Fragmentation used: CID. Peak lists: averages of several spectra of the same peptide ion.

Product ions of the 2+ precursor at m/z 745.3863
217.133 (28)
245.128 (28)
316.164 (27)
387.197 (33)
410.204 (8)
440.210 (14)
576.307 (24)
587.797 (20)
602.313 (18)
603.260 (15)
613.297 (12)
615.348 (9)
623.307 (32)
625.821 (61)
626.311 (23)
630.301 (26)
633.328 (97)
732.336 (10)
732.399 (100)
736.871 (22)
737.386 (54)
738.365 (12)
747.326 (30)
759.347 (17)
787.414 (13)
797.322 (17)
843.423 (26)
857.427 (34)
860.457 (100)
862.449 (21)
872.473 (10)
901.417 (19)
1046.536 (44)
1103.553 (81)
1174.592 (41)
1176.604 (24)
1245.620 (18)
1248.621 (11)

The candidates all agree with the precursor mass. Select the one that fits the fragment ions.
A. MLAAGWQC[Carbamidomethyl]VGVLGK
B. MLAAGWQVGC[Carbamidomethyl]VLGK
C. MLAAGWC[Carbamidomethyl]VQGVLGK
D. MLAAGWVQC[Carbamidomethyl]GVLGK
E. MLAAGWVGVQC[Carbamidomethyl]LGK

B, sequence MLAAGWQVGC[Carbamidomethyl]VLGK. Number of matched b and y ions: 12 for A, 15 for B, 11 for C, 13 for D and 11 for E.

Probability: 0.99
Peak identities:
* 732.40 = y7
* 860.46 = y8
* 633.33 = y6
* 1103.55 = y10
* 1046.54 = y9
* 1174.59 = y11
* 857.43 = b8
* 387.20 = b4
* 623.31 = y12^2
* 245.13 = b2
* 217.13 = a2
* 316.16 = b3
* 843.42 = y8-NH3
* 630.30 = b6
* 576.31 = y5
* 736.87 = prec-NH3^2
* 587.80 = y11^2
* 1245.62 = y12